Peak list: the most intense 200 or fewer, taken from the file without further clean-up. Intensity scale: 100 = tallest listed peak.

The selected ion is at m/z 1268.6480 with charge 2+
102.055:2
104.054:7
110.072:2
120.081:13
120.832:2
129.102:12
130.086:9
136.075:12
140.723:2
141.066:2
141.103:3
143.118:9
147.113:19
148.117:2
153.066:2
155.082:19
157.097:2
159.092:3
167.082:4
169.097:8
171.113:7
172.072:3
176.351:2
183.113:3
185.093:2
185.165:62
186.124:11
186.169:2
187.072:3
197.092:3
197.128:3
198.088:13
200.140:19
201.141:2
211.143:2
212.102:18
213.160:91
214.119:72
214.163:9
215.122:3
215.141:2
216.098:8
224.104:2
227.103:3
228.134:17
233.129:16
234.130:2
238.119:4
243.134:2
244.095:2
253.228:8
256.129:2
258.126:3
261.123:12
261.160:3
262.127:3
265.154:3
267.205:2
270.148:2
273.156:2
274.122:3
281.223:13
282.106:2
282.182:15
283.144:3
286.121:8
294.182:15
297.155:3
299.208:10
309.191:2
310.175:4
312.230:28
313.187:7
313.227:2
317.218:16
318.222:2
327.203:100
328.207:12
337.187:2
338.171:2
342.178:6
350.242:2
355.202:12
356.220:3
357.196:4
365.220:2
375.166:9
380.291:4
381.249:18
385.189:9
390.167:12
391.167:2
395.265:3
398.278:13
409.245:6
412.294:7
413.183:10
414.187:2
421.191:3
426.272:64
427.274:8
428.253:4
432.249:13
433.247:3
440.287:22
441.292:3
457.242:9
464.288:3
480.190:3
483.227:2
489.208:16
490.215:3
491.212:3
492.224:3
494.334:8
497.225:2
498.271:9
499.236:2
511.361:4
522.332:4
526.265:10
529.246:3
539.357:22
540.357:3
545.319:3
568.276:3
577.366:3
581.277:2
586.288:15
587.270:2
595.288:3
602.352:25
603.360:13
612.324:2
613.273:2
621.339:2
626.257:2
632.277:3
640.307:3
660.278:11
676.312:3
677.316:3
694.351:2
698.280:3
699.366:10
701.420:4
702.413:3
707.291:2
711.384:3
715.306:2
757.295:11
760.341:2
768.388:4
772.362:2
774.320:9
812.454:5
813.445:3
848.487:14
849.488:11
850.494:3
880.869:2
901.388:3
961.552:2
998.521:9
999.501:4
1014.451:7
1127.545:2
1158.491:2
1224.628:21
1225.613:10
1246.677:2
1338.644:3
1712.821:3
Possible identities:
* VIVNIPGMPNYNPEWLIEYFK (99%)
Mods: none | Chemical formula: C122H178N26O31S | Calculated monoisotopic mass: 2535.2872 Da | Matched intensity: 49% | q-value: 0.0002 | From protein: Clathrin heavy chain (NCU02510, Q7SHV2) | Measured neutral mass: 2535.281 Da | Residues the ladder does not order: V1-I2, P6-M8, P9-N12, P13-E14
Labelled peaks:
  102.055 imm. E
  104.054 imm. M
  120.081 imm. F
  129.102 y1-H2O
  130.086 y1-NH3
  136.075 imm. Y
  147.113 y1
  148.117 y1 isotope
  159.092 imm. W
  185.165 a2
  186.169 a2 isotope
  213.160 b2
  214.163 b2 isotope
  286.121 int(PGM)
  294.182 y2
  312.230 b3
  327.203 int(IVN)
  328.207 int(IVN) isotope
  356.220 int(LIE)
  375.166 int(PNY)
  398.278 a4
  409.245 b4-NH3
  413.183 int(PEW)
  414.187 int(PEW) isotope
  426.272 b4
  427.274 b4 isotope
  440.287 int(IVNI)
  441.292 int(IVNI) isotope
  457.242 y3
  489.208 int(PNYN)
  490.215 int(PNYN) isotope
  511.361 a5
  522.332 b5-NH3
  526.265 int(PEWL)
  539.357 b5
  540.357 b5 isotope
  568.276 y4-H2O
  586.288 y4
  660.278 int(PGMPNY)
  699.366 y5
  715.306 int(PNYNPE)
  768.388 int(PEWLIE)
  812.454 y6
  998.521 y7
  1224.628 y9
  1712.821 y13

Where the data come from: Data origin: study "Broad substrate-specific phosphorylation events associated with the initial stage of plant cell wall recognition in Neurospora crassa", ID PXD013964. organism=Neurospora crassa. The sample: strain: FGSC 2489; genotype: wild type; medium: Vogel's salts, pre-grown on 2% sucrose; treatment: D-galacturonic acid + L-rhamnose; dose: 1 mM each; time: 2 minute. Protease used: trypsin. What were the spectra measured on? Q Exactive.